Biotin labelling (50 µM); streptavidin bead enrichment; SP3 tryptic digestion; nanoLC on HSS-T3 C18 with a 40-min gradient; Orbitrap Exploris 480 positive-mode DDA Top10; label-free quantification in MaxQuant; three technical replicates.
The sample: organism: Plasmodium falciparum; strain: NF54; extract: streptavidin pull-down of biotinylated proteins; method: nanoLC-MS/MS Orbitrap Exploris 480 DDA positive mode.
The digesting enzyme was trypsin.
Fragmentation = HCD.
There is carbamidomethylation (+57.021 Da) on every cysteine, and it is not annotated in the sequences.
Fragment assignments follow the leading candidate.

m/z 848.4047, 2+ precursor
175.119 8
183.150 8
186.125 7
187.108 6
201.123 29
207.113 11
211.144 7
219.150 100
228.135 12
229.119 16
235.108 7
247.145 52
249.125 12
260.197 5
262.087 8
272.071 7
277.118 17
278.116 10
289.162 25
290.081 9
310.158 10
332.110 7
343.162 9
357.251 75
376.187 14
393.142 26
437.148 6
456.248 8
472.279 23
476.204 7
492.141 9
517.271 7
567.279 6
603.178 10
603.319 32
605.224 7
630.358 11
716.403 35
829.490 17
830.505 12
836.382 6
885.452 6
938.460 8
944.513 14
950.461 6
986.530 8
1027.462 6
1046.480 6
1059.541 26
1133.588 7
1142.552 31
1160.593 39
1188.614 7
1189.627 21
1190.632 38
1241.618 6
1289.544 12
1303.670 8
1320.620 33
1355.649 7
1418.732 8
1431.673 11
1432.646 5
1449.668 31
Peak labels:
y(2)+ +IK	260.197
y(3)+ +P	357.251
y(4)+ +D	472.279
y(5)+ +M	603.319
y(6)+ +I	716.403
y(7)+ +I	829.490
y(8)+ +D	944.513
y(9)+ +D	1059.541
y(10)+ +T	1160.593
y(11)+ +C	1320.620
y(12)+ +E	1449.668
b(2)+ +VF	247.145
b(3)+ +E	376.187
y(12)-NH3+	1432.646
a(2)+	219.150
int(PI-CO)	183.150
int(DI-CO)	201.123
int(PI)	211.144
int(DI)	229.119
int(FE-CO)	249.125
int(CT)	262.087
int(EC-H2O)	272.071
int(FE)	277.118
int(EC)	290.081
int(TDD)	332.110
int(FEC)	437.148
int(CTDD)	492.141
Top candidate: VFECTDDIIMDPIK [near certain]
Mods: only the fixed ones | Molecular formula: C74H118N16O25S2 | Theoretical neutral mass: 1694.7895 Da | Precursor mass error: +3.1 ppm | Matched intensity: 61% | Backbone bonds with an ion: 11 of 13 | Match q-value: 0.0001